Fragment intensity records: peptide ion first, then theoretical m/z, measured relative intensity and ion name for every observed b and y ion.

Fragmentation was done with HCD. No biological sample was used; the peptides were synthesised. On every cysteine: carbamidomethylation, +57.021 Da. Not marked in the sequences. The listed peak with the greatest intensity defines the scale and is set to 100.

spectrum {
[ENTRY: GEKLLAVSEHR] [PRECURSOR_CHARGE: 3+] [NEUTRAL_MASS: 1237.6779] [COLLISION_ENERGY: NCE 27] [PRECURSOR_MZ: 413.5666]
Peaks
(924.5261 1%) (y8+),
(811.4421 4%) (y7+),
(711.4399 4%) (b7+),
(698.3580 12%) (y6+),
(627.3209 20%) (y5+),
(612.3715 45%) (b6+),
(541.3344 13%) (b5+),
(528.2525 100%) (y4+),
(526.8142 11%) (y9++),
(462.7667 4%) (y8++),
(441.2205 16%) (y3+),
(428.2504 10%) (b4+),
(406.2247 5%) (y7++),
(349.6826 5%) (y6++),
(315.1663 3%) (b3+),
(314.1641 11%) (y5++),
(312.1779 28%) (y2+),
(306.6894 2%) (b6++),
(264.6299 20%) (y4++),
(187.0713 4%) (b2+),
(175.1190 10%) (y1+),
(156.5926 4%) (y2++)
}

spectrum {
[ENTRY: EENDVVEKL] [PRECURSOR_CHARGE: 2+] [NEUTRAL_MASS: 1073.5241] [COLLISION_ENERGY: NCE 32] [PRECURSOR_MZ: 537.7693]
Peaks
(816.4462 36%) (y7+),
(702.4033 22%) (y6+),
(587.3763 29%) (y5+),
(488.3079 86%) (y4+),
(389.2395 52%) (y3+),
(260.1969 100%) (y2+),
(259.0925 15%) (b2+),
(132.1019 23%) (y1+)
}

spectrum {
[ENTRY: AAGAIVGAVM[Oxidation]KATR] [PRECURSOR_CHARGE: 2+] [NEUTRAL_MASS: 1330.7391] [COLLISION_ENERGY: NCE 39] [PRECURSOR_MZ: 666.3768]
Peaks
(1189.6721 2%) (y12+),
(1061.6135 6%) (y10+),
(948.5295 29%) (y9+),
(849.4611 38%) (y8+),
(792.4396 5%) (y7+),
(721.4025 5%) (y6+),
(622.3341 7%) (y5+),
(611.3511 1%) (b8+),
(531.3104 5%) (y10++),
(475.2987 10%) (y4+),
(474.7684 9%) (y9++),
(425.2342 7%) (y8++),
(384.2242 16%) (b5+),
(347.2037 7%) (y3+),
(276.1666 5%) (y2+),
(271.1401 97%) (b4+),
(200.1030 100%) (b3+),
(175.1190 51%) (y1+),
(143.0815 19%) (b2+)
}

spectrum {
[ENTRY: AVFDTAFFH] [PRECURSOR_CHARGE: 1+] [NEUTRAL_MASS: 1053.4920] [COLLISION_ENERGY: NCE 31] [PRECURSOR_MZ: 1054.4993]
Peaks
(899.4298 5%) (b8+),
(884.3937 10%) (y7+),
(752.3614 21%) (b7+),
(737.3253 7%) (y6+),
(622.2984 26%) (y5+),
(605.2930 40%) (b6+),
(534.2559 22%) (b5+),
(521.2507 21%) (y4+),
(450.2136 44%) (y3+),
(433.2082 12%) (b4+),
(318.1812 9%) (b3+),
(303.1452 80%) (y2+),
(171.1128 9%) (b2+),
(156.0768 100%) (y1+)
}

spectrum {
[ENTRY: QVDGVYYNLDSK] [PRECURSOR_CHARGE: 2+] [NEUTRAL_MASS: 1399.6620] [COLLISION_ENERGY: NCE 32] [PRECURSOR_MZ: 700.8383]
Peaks
(1272.6107 4%) (y11+),
(1173.5422 51%) (y10+),
(1058.5153 20%) (y9+),
(1001.4938 9%) (y8+),
(902.4254 100%) (y7+),
(825.3777 4%) (b7+),
(739.3621 50%) (y6+),
(662.3144 1%) (b6+),
(576.2988 38%) (y5+),
(499.2511 3%) (b5+),
(462.2558 22%) (y4+),
(451.7163 2%) (y7++),
(400.1827 7%) (b4+),
(349.1718 29%) (y3+),
(343.1612 9%) (b3+),
(234.1448 51%) (y2+),
(228.1343 25%) (b2+),
(147.1128 11%) (y1+)
}